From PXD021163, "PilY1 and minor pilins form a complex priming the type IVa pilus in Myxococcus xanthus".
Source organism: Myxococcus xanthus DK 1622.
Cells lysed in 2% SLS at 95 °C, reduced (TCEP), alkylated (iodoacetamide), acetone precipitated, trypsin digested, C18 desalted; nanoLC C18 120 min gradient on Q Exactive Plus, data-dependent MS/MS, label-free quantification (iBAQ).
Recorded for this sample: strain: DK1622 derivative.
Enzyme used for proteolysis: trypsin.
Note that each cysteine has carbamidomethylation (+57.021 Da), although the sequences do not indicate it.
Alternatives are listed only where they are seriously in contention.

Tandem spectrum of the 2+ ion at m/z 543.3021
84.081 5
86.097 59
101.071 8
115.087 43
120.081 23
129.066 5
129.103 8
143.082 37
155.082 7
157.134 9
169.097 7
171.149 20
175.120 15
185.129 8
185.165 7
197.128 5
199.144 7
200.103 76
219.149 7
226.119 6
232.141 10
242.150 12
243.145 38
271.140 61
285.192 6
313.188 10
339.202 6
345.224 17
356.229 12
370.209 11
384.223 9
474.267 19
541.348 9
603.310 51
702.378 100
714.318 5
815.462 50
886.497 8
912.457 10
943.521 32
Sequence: AAGAIVEEIGR
Match probability: 0.99
Elemental formula: C46H80N14O16
Calculated mass: 1084.5877 Da
Explained intensity: 82%
Backbone bonds with an ion: 9 of 10
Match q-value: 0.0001
Organism: Myxococcus xanthus
Neutral mass: 1084.590 Da
Labelled peaks: 175.120 is y1+; 232.141 is y2+; 345.224 is y3+; 474.267 is y4+; 603.310 is y5+; 702.378 is y6+; 815.462 is y7+; 886.497 is y8+; 943.521 is y9+; 143.082 is b2+; 200.103 is b3+; 271.140 is b4+; 384.223 is b5+; 115.087 is a2+; 243.145 is a4+; 356.229 is a5+; 101.071 is internal AG-CO; 129.066 is internal AG; 157.134 is internal AI-CO; 185.129 is internal AI; 242.150 is internal GAI; 313.188 is internal AGAI; 86.097 is immonium L/I